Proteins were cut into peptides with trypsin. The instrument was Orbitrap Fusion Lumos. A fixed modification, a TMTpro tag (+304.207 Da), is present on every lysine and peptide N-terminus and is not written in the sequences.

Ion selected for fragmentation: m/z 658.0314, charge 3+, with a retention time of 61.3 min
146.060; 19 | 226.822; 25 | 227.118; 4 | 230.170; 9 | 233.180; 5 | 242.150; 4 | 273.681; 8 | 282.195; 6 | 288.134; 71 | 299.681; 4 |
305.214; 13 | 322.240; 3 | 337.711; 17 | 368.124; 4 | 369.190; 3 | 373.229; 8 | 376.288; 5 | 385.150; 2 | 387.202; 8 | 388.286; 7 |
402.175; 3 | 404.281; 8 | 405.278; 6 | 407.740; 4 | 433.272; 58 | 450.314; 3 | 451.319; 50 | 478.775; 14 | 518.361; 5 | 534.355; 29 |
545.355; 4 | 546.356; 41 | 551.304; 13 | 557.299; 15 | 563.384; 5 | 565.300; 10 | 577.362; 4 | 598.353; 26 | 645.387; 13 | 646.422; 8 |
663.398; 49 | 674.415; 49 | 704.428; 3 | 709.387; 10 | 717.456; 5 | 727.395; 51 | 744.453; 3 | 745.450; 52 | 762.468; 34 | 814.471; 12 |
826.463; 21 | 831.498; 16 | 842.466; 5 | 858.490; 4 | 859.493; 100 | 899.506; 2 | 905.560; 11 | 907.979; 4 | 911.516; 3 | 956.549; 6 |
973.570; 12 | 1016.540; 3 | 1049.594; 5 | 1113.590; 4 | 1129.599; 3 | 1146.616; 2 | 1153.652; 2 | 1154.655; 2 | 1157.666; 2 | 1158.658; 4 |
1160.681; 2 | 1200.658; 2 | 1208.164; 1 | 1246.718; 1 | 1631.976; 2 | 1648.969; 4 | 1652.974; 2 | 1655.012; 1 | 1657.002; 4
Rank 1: QLQANPW[+3.9949]VEM[+15.9949]K
Probability correct: 90%
Mods: oxidation to kynurenine on W7 and oxidation on M10 | Molecular formula: C75[13C]14H144N18[15N]4O25S | Calculated mass: 1971.0745 Da | Error: -1.1 ppm | Share of listed intensity explained: 72% | Backbone bonds with an ion: 10 of 10 | Species: Bdellovibrio bacteriovorus | Neutral mass: 1971.072 Da | Order taken from the database: none
Fragment assignments:
* 242.15 = int. LQ
* 288.13 = int. PW[+3.9949]
* 299.68 = y2++
* 305.21 = tag ion
* 387.20 = int. PW[+3.9949]V
* 402.18 = int. NPW[+3.9949]
* 405.28 = a1
* 433.27 = b1
* 451.32 = y1
* 518.36 = a2
* 534.36 = y2-CH4SO
* 546.36 = b2
* 557.30 = y6++
* 598.35 = y2
* 646.42 = a3
* 663.40 = y3-CH4SO
* 674.42 = b3
* 709.39 = y3-H2O
* 717.46 = a4
* 727.40 = y3
* 745.45 = b4
* 762.47 = y4-CH4SO
* 826.46 = y4
* 831.50 = a5
* 842.47 = b5-NH3
* 859.49 = b5
* 956.55 = b6
* 1016.54 = y5
* 1049.59 = y6-CH4SO
* 1113.59 = y6
* 1129.60 = b7-NH3
* 1146.62 = b7